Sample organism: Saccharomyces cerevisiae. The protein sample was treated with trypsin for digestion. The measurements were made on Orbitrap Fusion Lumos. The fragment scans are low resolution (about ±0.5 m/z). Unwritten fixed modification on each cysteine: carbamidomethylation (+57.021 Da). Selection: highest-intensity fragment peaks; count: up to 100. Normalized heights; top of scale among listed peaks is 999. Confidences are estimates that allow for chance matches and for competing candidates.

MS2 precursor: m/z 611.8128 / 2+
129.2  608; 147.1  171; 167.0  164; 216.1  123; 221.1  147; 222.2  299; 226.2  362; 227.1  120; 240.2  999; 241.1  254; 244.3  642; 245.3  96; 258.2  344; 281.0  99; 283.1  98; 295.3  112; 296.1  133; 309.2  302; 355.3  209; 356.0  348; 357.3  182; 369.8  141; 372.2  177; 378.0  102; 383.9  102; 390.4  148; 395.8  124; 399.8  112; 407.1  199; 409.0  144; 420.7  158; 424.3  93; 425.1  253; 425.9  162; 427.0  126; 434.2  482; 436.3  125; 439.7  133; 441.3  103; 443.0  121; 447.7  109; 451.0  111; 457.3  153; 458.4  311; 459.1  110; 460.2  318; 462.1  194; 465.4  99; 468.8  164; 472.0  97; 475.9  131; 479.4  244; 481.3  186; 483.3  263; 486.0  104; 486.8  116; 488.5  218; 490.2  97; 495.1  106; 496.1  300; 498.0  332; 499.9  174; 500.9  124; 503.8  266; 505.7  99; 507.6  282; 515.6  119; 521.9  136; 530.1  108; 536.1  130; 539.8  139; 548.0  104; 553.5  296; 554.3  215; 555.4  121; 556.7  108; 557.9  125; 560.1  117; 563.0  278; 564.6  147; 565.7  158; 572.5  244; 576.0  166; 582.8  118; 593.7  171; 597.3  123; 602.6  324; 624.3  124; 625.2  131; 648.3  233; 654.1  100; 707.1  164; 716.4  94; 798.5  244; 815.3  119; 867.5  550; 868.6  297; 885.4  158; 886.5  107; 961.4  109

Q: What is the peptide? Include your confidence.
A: EKS(+79.97)PEISKPK
Conf.: firm
Other contenders: -

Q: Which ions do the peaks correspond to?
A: 147.1 y1, 244.3 y2, 572.5 y5, 798.5 y7, 258.2 b2, 425.1 b3, 129.2 y1-H2O, 226.2 y2-H2O, 355.3 y3-NH3, 867.5 y8-H3PO4, 240.2 b2-H2O, 424.3 b4-H3PO4, 563.0 precursor-H3PO4++, 602.6 precursor-H2O++, 868.6 y8-H3PO4 isotope

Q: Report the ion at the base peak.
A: Peak m/z 240.2 -> b2-H2O: the first 2 residues (EK), charge 1+ after loss of water.

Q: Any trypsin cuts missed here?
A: No cut occurred after K2, so the count is 1.

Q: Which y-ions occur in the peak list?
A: y1, y2, y5 and y7.